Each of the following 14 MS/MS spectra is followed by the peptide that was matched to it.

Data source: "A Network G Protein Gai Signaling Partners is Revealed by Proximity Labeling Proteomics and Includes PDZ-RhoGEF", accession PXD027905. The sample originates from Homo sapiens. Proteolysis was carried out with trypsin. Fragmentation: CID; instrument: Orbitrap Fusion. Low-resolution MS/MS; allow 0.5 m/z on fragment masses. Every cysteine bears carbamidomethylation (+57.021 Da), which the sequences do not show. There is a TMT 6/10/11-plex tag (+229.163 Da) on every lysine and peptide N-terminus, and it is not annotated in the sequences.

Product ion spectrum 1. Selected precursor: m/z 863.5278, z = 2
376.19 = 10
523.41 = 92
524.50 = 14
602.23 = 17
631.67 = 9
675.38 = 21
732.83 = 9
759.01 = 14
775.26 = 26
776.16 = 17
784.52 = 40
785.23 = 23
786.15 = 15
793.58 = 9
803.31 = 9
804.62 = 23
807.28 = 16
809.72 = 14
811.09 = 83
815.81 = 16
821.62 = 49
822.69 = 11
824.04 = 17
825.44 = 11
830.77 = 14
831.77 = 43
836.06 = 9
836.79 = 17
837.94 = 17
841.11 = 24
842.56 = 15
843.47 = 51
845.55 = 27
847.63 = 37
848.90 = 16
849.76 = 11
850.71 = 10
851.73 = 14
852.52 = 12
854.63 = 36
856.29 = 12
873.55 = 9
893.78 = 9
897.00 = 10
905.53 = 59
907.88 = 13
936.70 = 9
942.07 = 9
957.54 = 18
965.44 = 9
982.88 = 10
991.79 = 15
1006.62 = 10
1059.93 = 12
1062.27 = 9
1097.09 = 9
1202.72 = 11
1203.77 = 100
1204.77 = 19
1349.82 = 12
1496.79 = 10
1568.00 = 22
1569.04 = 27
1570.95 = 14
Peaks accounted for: 376.19 is y1+ | 523.41 is y2+ | 524.50 is y2+ M+1 | 793.58 is a3+ | 804.62 is b3-NH3+ | 821.62 is b3+ | 822.69 is b3+ M+1 | 854.63 is precursor-H2O++ | 905.53 is y6+ | 1203.77 is b7+ | 1204.77 is b7+ M+1 | 1349.82 is y8+
Peptide: FSKPIGDFK - fairly confident, 95%
Modified residues: only the fixed ones
Backbone bonds with an ion: 4 of 8
Order not shown by the fragments: S2-K3, P4-D7

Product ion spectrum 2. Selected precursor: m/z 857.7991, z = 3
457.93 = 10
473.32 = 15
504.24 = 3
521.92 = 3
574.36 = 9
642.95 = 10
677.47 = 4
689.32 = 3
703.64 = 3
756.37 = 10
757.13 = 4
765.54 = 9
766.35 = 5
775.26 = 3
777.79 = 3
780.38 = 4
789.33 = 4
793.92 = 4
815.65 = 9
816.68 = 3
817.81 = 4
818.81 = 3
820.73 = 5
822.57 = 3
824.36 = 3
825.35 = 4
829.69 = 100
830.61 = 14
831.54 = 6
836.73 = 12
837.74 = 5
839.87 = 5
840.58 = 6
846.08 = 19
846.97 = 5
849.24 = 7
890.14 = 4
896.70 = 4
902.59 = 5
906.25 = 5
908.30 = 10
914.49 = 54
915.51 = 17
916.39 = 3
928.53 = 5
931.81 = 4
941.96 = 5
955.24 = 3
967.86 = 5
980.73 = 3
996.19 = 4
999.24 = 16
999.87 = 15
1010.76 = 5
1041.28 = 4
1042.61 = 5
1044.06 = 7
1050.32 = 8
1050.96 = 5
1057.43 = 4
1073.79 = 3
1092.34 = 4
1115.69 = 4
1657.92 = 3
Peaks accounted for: 457.93 is y6++ | 473.32 is y2+ | 521.92 is y7++ | 574.36 is y3+ | 642.95 is b10++ | 689.32 is y4+ | 756.37 is b13-H2O++ | 765.54 is b13++ | 829.69 is b14++ | 914.49 is y6+ | 915.51 is y6+ M+1 | 941.96 is b16++ | 999.24 is b17++ | 1042.61 is y7+ | 1050.32 is b18++ | 1657.92 is b14+
Peptide: LSLSHSPSVFSSAQPQDTPK - fairly confident, 90%
Modified residues: only the fixed ones
Backbone bonds with an ion: 6 of 19
Order not shown by the fragments: L1-F10, S11-A13, P15-Q16, P19-K20

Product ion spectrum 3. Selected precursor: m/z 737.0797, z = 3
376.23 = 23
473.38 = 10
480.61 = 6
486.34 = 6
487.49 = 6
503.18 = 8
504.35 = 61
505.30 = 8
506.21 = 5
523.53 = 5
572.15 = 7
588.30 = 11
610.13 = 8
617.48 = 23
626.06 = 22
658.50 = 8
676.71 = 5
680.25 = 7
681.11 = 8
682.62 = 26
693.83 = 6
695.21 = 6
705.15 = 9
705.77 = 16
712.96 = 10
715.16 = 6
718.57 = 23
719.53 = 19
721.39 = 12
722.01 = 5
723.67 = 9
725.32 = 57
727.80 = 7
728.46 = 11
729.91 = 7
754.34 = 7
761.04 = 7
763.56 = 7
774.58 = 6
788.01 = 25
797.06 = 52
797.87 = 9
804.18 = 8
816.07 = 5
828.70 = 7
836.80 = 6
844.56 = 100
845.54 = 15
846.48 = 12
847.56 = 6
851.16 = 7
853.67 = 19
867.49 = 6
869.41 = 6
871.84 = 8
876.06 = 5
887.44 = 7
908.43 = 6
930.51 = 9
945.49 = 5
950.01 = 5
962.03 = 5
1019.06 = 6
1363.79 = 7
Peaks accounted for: 376.23 is y1+ | 473.38 is b7++ | 486.34 is y2-H2O+ | 504.35 is y2+ | 505.30 is y2+ M+1 | 588.30 is b9-H2O++ | 617.48 is y3+ | 626.06 is b10++ | 682.62 is b11++ | 718.57 is y4+ | 754.34 is b5-NH3+ | 788.01 is b13-H2O++ | 797.06 is b13++ | 844.56 is b14-H2O++ | 853.67 is b14++ | 945.49 is b7+ | 1363.79 is b11+
Peptide: VAQENSSTFGLQTLQK - confident, 99%
Modified residues: only the fixed ones
Backbone bonds with an ion: 7 of 15
Order not shown by the fragments: V1-S7, T8-G10

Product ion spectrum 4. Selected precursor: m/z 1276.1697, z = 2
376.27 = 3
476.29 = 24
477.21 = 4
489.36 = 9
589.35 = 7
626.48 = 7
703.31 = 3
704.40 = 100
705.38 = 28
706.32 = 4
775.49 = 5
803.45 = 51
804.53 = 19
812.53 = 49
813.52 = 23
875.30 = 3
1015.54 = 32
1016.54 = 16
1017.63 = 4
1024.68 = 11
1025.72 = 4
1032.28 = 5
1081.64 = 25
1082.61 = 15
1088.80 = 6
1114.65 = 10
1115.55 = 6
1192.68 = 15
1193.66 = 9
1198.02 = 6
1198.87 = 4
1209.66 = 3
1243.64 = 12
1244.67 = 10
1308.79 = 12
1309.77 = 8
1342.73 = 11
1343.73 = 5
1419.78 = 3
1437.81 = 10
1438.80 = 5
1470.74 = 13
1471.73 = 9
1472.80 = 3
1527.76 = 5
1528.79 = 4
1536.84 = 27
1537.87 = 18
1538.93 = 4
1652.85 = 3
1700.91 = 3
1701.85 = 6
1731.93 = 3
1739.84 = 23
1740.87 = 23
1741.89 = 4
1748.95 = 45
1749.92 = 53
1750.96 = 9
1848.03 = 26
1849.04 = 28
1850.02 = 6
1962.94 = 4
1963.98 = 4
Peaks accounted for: 376.27 is y1+ | 476.29 is b2+ | 477.21 is b2+ M+1 | 489.36 is y2+ | 589.35 is b3+ | 626.48 is y3+ | 704.40 is b4+ | 705.38 is b4+ M+1 | 775.49 is a5+ | 803.45 is b5+ | 804.53 is b5+ M+1 | 812.53 is y4+ | 813.52 is y4+ M+1 | 1015.54 is b7+ | 1016.54 is b7+ M+1 | 1024.68 is y6+ | 1025.72 is y6+ M+1 | 1081.64 is y7+ | 1082.61 is y7+ M+1 | 1114.65 is b8+ | 1115.55 is b8+ M+1 | 1192.68 is y8-NH3+ | 1193.66 is y8-NH3+ M+1 | 1209.66 is y8+ | 1243.64 is b9+ | 1244.67 is b9+ M+1 | 1308.79 is y9+ | 1309.77 is y9+ M+1 | 1342.73 is b10+ | 1343.73 is b10+ M+1 | 1419.78 is y10-H2O+ | 1437.81 is y10+ | 1438.80 is y10+ M+1 | 1470.74 is b11+ | 1471.73 is b11+ M+1 | 1527.76 is b12+ | 1528.79 is b12+ M+1 | 1536.84 is y11+ | 1537.87 is y11+ M+1 | 1731.93 is y13-NH3+ | 1739.84 is b14+ | 1740.87 is b14+ M+1 | 1748.95 is y13+ | 1749.92 is y13+ M+1 | 1848.03 is y14+ | 1849.04 is y14+ M+1 | 1962.94 is y15+ | 1963.98 is y15+ M+1
Peptide: MDIDVPDVEVQGPDWHLK - confident, 99%
Modified residues: only the fixed ones
Backbone bonds with an ion: 14 of 17
Order not shown by the fragments: M1-D2, P6-D7, P13-D14

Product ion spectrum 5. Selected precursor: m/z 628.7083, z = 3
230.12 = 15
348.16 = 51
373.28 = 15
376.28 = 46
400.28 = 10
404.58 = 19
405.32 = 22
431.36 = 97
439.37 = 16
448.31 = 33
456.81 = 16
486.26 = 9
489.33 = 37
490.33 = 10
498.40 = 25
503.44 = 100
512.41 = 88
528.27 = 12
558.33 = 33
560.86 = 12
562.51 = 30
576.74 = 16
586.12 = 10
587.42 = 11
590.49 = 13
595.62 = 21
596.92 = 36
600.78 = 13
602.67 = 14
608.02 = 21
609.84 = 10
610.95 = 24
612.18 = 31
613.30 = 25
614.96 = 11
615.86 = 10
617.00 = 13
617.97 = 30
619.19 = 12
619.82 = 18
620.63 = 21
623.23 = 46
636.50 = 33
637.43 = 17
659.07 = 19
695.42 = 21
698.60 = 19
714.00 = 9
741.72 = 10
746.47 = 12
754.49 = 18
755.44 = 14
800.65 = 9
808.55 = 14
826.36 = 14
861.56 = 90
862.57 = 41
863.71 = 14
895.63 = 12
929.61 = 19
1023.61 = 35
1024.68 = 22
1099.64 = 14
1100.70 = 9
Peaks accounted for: 348.16 is b4++ | 376.28 is y1+ | 431.36 is y5++ | 439.37 is b6-H2O++ | 448.31 is b6++ | 489.33 is y2+ | 490.33 is y2+ M+1 | 503.44 is b7-H2O++ | 512.41 is b7++ | 558.33 is b3+ | 560.86 is b8++ | 595.62 is y8++ | 636.50 is y3+ | 637.43 is y3+ M+1 | 695.42 is b4+ | 698.60 is b10++ | 808.55 is b5+ | 861.56 is y5+ | 862.57 is y5+ M+1 | 895.63 is b6+ | 1023.61 is b7+ | 1024.68 is b7+ M+1
Peptide: SQIHISQPQFLK - confident, 99%
Modified residues: only the fixed ones
Backbone bonds with an ion: 9 of 11
Order not shown by the fragments: S1-I3

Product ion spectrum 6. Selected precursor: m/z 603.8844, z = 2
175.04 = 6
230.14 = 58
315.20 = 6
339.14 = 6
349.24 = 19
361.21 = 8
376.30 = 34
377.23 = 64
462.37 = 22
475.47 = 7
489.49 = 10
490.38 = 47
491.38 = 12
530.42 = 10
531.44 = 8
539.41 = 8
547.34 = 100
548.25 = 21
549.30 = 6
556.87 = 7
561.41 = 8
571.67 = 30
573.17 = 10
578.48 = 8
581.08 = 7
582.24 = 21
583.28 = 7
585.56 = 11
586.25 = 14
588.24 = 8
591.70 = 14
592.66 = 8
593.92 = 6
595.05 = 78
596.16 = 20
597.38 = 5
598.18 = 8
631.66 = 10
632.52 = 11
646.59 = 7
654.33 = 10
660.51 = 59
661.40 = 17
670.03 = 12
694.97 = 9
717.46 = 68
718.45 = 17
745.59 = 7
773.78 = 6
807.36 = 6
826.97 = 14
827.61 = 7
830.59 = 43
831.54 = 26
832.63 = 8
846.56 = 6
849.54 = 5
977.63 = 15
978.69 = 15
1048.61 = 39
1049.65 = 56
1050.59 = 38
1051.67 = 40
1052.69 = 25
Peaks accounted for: 349.24 is a1+ | 376.30 is y1+ | 377.23 is b1+ | 462.37 is a2+ | 490.38 is y2+ or b2+ | 530.42 is y3-NH3+ or b3-NH3+ | 547.34 is y3+ or b3+ | 595.05 is precursor-H2O++ | 660.51 is y4+ | 661.40 is y4+ M+1 | 717.46 is y5+ | 718.45 is y5+ M+1 | 830.59 is y6+ | 831.54 is b6+ | 832.63 is b6+ M+1
Peptide: FLGIGNK - confident, 98%
Modified residues: only the fixed ones
Backbone bonds with an ion: 4 of 6
Order not shown by the fragments: I4-N6

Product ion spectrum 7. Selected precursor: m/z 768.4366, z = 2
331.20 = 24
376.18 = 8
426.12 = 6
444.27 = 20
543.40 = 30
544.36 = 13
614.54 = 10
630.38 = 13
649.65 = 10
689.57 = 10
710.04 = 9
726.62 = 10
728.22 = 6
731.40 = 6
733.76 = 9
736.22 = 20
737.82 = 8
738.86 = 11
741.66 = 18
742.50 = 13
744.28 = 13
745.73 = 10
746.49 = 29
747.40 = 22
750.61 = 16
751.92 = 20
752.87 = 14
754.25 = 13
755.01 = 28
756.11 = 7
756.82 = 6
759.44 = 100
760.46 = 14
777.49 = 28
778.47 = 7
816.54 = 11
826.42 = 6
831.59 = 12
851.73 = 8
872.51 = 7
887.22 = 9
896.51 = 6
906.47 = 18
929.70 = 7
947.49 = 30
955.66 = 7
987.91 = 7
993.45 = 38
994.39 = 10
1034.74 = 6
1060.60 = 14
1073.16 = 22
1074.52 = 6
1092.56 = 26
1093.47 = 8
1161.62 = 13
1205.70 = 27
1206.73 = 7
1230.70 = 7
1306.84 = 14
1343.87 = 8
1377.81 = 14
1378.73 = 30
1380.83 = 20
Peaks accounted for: 331.20 is b1+ | 444.27 is b2+ | 543.40 is b3+ | 544.36 is b3+ M+1 | 630.38 is b4+ | 731.40 is a5+ | 777.49 is y7+ | 778.47 is y7+ M+1 | 816.54 is b6+ | 906.47 is y8+ | 947.49 is b7+ | 993.45 is y9+ | 994.39 is y9+ M+1 | 1060.60 is b8+ | 1074.52 is y10-H2O+ | 1092.56 is y10+ | 1093.47 is y10+ M+1 | 1161.62 is b9+ | 1205.70 is y11+ | 1206.73 is y11+ M+1 | 1230.70 is b10-H2O+ | 1343.87 is b11-H2O+
Peptide: TLVSEGMLTSLR - confident, 99%
Modified residues: only the fixed ones
Backbone bonds with an ion: 9 of 11
Order not shown by the fragments: S10-R12

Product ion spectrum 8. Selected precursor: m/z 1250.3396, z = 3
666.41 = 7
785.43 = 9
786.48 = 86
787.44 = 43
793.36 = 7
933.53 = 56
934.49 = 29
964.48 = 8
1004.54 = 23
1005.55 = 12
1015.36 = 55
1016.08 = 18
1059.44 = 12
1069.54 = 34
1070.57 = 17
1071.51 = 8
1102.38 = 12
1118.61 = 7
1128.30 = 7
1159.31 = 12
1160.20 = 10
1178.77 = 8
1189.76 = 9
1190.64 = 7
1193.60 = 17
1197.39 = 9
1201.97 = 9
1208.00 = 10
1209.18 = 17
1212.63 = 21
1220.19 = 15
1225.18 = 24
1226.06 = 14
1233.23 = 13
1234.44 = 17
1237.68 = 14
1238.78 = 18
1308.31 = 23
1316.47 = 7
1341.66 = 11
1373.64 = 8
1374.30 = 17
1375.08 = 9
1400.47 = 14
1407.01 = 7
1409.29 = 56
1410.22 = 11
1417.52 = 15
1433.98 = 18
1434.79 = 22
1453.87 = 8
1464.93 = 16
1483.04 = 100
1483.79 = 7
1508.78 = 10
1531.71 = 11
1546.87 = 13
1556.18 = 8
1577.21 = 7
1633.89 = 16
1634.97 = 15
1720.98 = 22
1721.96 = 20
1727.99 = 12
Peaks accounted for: 786.48 is y5+ | 787.44 is y5+ M+1 | 933.53 is y6+ | 934.49 is y6+ M+1 | 1004.54 is y7+ | 1005.55 is y7+ M+1 | 1015.36 is y17++ | 1069.54 is b8+ | 1070.57 is b8+ M+1 | 1102.38 is y19++ | 1237.68 is b10+ | 1373.64 is b25++ | 1433.98 is y26++ | 1434.79 is y11-H2O+ | 1546.87 is b13+ | 1633.89 is b14+ | 1634.97 is b14+ M+1 | 1720.98 is b15+ | 1721.96 is b15+ M+1
Peptide: ILDPNTGEPAPVLSSPPPADVSTFLAFPSPEK - fairly confident, 90%
Modified residues: only the fixed ones
Backbone bonds with an ion: 9 of 31
Order not shown by the fragments: I1-T6, G7-E8, P9-A10, P11-L13, P16-L25, P28-K32

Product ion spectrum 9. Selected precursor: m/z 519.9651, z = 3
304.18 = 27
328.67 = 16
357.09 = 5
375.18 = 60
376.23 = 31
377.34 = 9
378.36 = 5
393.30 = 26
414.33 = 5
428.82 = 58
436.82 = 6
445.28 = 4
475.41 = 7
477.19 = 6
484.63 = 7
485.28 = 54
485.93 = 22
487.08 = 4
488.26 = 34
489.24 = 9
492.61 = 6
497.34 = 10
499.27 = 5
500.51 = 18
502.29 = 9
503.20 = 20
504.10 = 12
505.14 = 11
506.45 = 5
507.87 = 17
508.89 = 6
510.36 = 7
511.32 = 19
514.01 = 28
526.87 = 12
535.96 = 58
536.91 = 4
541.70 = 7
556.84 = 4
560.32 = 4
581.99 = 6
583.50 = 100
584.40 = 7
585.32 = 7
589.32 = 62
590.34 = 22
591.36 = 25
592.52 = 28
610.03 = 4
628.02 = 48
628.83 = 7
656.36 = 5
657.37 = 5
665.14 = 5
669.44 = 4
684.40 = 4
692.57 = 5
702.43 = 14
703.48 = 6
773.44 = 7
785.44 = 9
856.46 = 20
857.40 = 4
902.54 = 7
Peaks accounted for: 304.18 is y2+ | 375.18 is y3+ | 428.82 is b6++ | 485.28 is b7++ | 488.26 is y4+ | 489.24 is y4+ M+1 | 514.01 is precursor-H2O+++ | 526.87 is b8-H2O++ | 535.96 is b8++ | 583.50 is b9-H2O++ | 585.32 is b3+ | 589.32 is y5+ | 590.34 is y5+ M+1 | 592.52 is b9++ | 628.02 is b10++ | 656.36 is b4+ | 702.43 is y6+ | 703.48 is y6+ M+1 | 773.44 is y7+ | 785.44 is b5+ | 856.46 is b6+ | 857.40 is b6+ M+1 | 902.54 is y8+
Peptide: QNLAEAITLAER - confident, 99%
Modified residues: only the fixed ones
Backbone bonds with an ion: 8 of 11
Order not shown by the fragments: Q1-L3, E11-R12

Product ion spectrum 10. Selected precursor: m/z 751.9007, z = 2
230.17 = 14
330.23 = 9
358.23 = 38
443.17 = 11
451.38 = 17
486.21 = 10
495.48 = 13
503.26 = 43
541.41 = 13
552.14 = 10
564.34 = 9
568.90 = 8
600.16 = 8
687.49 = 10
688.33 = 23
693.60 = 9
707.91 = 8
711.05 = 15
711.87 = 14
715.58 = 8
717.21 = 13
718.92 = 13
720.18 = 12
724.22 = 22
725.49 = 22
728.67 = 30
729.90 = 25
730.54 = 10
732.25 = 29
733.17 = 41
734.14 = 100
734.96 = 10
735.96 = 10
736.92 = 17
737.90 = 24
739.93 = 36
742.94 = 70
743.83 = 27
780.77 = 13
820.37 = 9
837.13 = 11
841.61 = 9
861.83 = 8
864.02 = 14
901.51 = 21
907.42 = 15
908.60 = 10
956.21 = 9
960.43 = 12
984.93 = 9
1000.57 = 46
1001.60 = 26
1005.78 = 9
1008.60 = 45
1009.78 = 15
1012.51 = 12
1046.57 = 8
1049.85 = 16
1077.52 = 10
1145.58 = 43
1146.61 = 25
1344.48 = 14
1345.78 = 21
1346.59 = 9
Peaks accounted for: 330.23 is a1+ | 358.23 is b1+ | 451.38 is b6++ | 486.21 is y5-NH3+ | 503.26 is y5+ | 742.94 is precursor-H2O++ | 820.37 is y8+ | 901.51 is b6+ | 907.42 is y9+ | 908.60 is y9+ M+1 | 1000.57 is b7+ | 1001.60 is b7+ M+1 | 1008.60 is y10+ | 1009.78 is y10+ M+1 | 1145.58 is y11+ | 1146.61 is y11+ M+1
Peptide: QHTSAFVPSSGR - confident, 98%
Modified residues: only the fixed ones
Backbone bonds with an ion: 6 of 11
Order not shown by the fragments: A5-F6, P8-R12

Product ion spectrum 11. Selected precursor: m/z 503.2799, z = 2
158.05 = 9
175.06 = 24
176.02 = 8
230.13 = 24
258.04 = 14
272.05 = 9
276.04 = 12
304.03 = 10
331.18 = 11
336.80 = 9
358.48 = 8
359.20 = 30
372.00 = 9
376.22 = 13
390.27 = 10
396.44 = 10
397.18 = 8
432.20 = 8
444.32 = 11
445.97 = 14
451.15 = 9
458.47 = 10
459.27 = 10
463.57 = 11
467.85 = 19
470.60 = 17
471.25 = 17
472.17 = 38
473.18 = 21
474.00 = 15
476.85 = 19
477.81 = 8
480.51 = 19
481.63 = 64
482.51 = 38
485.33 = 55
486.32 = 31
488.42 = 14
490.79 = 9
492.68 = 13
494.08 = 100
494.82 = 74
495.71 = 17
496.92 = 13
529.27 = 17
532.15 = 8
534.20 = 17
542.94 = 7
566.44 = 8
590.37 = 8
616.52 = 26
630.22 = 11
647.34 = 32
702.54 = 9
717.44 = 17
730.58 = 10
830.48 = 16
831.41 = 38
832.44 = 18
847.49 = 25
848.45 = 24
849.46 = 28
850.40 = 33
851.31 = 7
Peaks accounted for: 158.05 is y1-NH3+ | 175.06 is y1+ | 331.18 is a1+ | 359.20 is b1+ | 390.27 is y3+ | 444.32 is a2+ | 472.17 is b2+ | 494.08 is precursor-H2O++ | 529.27 is b3+ | 534.20 is y5+ | 647.34 is y6+ | 717.44 is b5+ | 831.41 is b6+ | 832.44 is b6+ M+1
Peptide: EIGSTNR - confident, 99%
Modified residues: only the fixed ones
Backbone bonds with an ion: 6 of 6
Order not shown by the fragments: none

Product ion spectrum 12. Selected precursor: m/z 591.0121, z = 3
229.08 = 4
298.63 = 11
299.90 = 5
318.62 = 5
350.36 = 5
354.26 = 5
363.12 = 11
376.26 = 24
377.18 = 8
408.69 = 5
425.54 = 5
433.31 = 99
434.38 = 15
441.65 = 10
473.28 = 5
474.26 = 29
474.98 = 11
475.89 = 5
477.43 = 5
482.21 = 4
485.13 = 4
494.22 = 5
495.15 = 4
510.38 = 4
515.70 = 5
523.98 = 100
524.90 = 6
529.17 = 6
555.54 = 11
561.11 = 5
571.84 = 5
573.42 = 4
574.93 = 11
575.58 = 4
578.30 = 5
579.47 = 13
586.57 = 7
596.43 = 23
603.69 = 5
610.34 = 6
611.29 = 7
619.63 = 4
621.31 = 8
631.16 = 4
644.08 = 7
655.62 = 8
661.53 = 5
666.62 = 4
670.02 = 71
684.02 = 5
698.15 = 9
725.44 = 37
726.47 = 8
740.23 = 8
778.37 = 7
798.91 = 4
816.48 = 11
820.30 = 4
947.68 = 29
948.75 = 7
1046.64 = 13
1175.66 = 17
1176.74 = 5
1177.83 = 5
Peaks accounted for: 298.63 is y3++ | 363.12 is y4++ | 376.26 is y1+ | 377.18 is y1+ M+1 | 433.31 is y2+ | 434.38 is y2+ M+1 | 474.26 is b7++ | 523.98 is b8++ | 555.54 is b3+ | 579.47 is b9-H2O++ | 596.43 is y3+ | 670.02 is b10++ | 698.15 is b11++ | 725.44 is y4+ | 726.47 is y4+ M+1 | 816.48 is b6+ | 947.68 is b7+ | 948.75 is b7+ M+1 | 1046.64 is b8+ | 1175.66 is b9+ | 1176.74 is b9+ M+1
Peptide: LLVFGGMVEYGK - confident, 99%
Modified residues: only the fixed ones
Backbone bonds with an ion: 7 of 11
Order not shown by the fragments: L1-V3, F4-G6

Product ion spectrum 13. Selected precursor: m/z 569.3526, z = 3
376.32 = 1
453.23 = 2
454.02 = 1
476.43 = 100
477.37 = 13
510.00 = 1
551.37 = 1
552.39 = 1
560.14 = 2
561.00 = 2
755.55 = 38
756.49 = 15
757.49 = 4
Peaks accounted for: 476.43 is y6++ | 755.55 is b5+ | 756.49 is b5+ M+1
Peptide: LLLADPPLMHK - fairly confident, 90%
Modified residues: only the fixed ones
Backbone bonds with an ion: 1 of 10
Order not shown by the fragments: L1-D5, P6-K11

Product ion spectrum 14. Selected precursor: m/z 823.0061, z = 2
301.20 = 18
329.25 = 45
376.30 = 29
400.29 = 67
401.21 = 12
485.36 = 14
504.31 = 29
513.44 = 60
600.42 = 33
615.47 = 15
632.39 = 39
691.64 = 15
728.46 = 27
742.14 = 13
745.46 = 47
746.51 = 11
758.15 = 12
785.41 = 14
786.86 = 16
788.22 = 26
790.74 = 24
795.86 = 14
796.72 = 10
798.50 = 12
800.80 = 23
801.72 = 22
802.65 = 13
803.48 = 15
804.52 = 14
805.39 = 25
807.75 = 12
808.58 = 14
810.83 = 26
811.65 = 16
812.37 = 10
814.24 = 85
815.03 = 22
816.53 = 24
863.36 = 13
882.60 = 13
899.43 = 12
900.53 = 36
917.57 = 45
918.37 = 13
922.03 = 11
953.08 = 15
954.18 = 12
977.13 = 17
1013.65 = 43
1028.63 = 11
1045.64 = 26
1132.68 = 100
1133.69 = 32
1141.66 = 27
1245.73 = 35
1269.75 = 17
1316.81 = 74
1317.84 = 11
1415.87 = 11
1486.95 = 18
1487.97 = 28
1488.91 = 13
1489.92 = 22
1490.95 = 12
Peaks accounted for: 301.20 is a1+ | 329.25 is b1+ | 376.30 is y1+ | 400.29 is b2+ | 401.21 is b2+ M+1 | 485.36 is a3+ | 504.31 is y2+ | 513.44 is b3+ | 600.42 is b4+ | 632.39 is y3+ | 728.46 is b5+ | 745.46 is y4+ | 746.51 is y4+ M+1 | 798.50 is y5-H2O+ | 814.24 is precursor-H2O++ | 816.53 is y5+ | 882.60 is b7-H2O+ | 900.53 is b7+ | 917.57 is y6+ | 918.37 is y6+ M+1 | 1013.65 is b8+ | 1028.63 is y7-NH3+ | 1045.64 is y7+ | 1132.68 is y8+ | 1133.69 is y8+ M+1 | 1141.66 is b9+ | 1245.73 is y9+ | 1269.75 is b10+ | 1316.81 is y10+ | 1317.84 is y10+ M+1
Peptide: VAISQTALQQK - confident, 99%
Modified residues: only the fixed ones
Backbone bonds with an ion: 10 of 10
Order not shown by the fragments: none